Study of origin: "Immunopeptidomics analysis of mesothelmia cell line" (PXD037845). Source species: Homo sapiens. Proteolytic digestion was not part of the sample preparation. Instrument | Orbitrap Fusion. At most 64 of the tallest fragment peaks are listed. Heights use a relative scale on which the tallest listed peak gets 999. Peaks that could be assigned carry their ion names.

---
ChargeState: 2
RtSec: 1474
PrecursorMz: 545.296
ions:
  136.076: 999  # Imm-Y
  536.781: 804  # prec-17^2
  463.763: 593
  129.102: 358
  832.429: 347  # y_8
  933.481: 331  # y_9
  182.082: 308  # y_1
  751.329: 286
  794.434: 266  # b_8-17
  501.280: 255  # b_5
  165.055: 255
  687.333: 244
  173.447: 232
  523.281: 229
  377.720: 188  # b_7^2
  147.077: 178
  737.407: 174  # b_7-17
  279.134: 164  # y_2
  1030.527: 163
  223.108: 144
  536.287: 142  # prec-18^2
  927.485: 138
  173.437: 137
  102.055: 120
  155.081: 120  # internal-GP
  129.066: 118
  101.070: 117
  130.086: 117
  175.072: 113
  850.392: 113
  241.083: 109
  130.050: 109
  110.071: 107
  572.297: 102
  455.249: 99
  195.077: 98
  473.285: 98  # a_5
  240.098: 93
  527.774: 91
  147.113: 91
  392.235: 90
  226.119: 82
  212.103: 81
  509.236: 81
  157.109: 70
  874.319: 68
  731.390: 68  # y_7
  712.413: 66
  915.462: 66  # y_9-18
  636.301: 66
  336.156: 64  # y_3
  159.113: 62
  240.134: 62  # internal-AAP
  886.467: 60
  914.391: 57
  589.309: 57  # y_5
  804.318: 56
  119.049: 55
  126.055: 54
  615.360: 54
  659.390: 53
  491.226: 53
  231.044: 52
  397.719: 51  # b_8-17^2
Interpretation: RTTAAPRGPY
Estimated probability: 99%
Alternatives: -
Formula: C47H76N16O14; Theoretical neutral mass: 1088.5727 Da; Cleavages seen: 7 of 9; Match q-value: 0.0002; Protein: Transmembrane protein 132A (TMEM132A, Q24JP5); Location: 8-17; Organism: Homo sapiens; Observed mass: 1088.577 Da; Order not shown by the fragments: P6-R7